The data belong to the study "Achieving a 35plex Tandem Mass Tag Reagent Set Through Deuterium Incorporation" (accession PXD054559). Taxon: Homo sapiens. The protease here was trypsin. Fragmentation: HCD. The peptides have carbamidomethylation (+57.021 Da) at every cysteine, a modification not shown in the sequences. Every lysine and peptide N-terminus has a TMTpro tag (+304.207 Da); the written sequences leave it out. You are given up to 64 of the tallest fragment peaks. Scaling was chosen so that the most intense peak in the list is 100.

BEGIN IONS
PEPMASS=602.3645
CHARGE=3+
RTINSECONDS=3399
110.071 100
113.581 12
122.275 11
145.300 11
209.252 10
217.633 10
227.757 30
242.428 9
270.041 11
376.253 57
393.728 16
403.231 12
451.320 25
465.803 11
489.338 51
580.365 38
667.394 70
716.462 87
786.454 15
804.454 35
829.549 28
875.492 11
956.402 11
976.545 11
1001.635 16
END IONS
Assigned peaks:
ion	m/z
y1	451.320
y2	580.365
y3	667.394
y4	804.454
y5	875.492
y6	976.545
b1	376.253
b2	489.338
b4	716.462
b5	829.549
b7	1001.635
y4-H2O	786.454
y4-H2O^2+	393.728
immonium H	110.071
Ranking:
  ALNIITAHSEK - 0.99
Elemental formula: C68[13C]14H139N17[15N]4O23
Mass error: +0.7 ppm
Explained intensity: 80%
Cleavages seen: 9 of 10
Taxon: Homo sapiens
Cleavage: one end was not made by the enzyme
Order taken from the database: N3-I4